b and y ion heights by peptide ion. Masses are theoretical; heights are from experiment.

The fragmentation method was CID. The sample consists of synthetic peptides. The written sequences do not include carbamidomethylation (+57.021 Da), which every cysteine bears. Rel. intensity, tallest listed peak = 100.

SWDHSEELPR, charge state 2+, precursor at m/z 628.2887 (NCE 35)
272.172	28	y2
274.119	23	b2
322.174	1	y5++
365.690	2	y6++
371.643	4	b6++
385.256	39	y3
389.146	9	b3
434.220	50	y7++
436.164	16	b7++
491.733	60	y8++
492.707	5	b8++
514.298	28	y4
526.204	26	b4
541.233	6	b9++
584.773	22	y9++
613.237	17	b5
643.341	34	y5
730.373	100	y6
742.279	9	b6
867.432	45	y7
871.322	28	b7
982.459	50	y8
984.406	26	b8
1081.458	5	b9

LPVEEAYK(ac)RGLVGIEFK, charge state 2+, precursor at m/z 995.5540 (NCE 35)
294.181	12	y2
310.213	1	b3
423.224	13	y3
431.755	2	y8++
439.255	3	b4
509.806	1	y9++
536.308	7	y4
564.806	2	b9++
568.298	6	b5
593.329	69	y5
594.859	4	y10++
639.335	6	b6
649.859	15	b11++
676.390	3	y11++
692.398	26	y6
699.393	10	b12++
711.909	7	y12++
727.904	18	b13++
776.430	12	y13++
784.446	9	b14++
802.398	5	b7
805.482	5	y7
840.951	16	y14++
848.967	9	b15++
862.503	21	y8
890.486	20	y15++
922.501	12	b16++
939.012	34	y16++
972.504	10	b8
1018.604	18	y9
1128.605	23	b9
1185.626	11	b10
1188.710	17	y10
1298.710	41	b11
1351.773	15	y11
1397.779	100	b12
1422.810	17	y12
1454.800	16	b13
1551.853	10	y13
1567.884	38	b14
1680.896	8	y14
1696.927	39	b15
1779.964	3	y15
1843.995	6	b16

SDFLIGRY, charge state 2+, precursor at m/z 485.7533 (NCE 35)
182.081	10	y1
203.066	6	b2
338.182	3	y2
350.135	24	b3
384.724	16	y6++
395.204	100	y3
442.237	4	y7++
463.219	52	b4
508.288	71	y4
576.303	59	b5
621.372	24	y5
633.324	2	b6
768.440	18	y6
789.425	22	b7

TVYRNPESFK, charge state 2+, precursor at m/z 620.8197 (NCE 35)
201.123	6	b2
294.181	19	y2
317.669	1	b5++
364.187	3	b3
366.195	1	b6++
381.213	50	y3
430.717	2	b7++
439.230	3	y7++
474.233	5	b8++
510.256	4	y4
520.288	53	b4
547.767	4	b9++
570.296	10	y9++
607.309	22	y5
634.331	24	b5
721.352	13	y6
731.383	4	b6
860.426	100	b7
877.453	10	y7
947.458	46	b8
1040.516	27	y8
1094.526	51	b9

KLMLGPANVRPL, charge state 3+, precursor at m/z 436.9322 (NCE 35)
132.102	1	y1
229.155	18	y2
242.186	8	b2
243.659	3	b4++
272.170	2	b5++
299.687	25	y5++
320.696	44	b6++
356.215	73	b7++
373.227	11	b3
383.732	32	y7++
385.256	76	y3
412.243	47	y8++
413.236	40	b8++
462.770	30	b9++
468.785	11	y9++
484.324	44	y4
486.311	38	b4
534.305	7	y10++
540.821	33	b10++
543.332	79	b5
589.347	3	b11++
590.847	4	y11++
598.367	100	y5
669.404	12	y6
711.422	24	b7
825.465	10	b8

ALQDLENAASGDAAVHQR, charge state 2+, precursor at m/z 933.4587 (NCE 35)
303.178	11	y2
313.187	2	b3
428.214	8	b4
440.236	65	y3
470.733	1	y9++
539.305	35	y4
541.298	9	b5
598.792	3	y12++
610.342	28	y5
663.313	6	y13++
670.341	9	b6
681.379	94	y6
719.855	38	y14++
777.369	16	y15++
782.374	2	b16++
784.384	14	b7
796.406	21	y7
841.398	19	y16++
846.403	2	b17++
853.427	59	y8
855.421	35	b8
897.940	7	y17++
926.458	2	b9
940.460	83	y9
1011.497	100	y10
1013.490	13	b10
1070.511	3	b11
1082.534	43	y11
1185.538	19	b12
1196.577	72	y12
1256.575	7	b13
1325.619	44	y13
1327.612	12	b14
1426.681	20	b15
1438.703	10	y14
1553.730	9	y15
1563.740	29	b16
1681.789	1	y16
1691.798	16	b17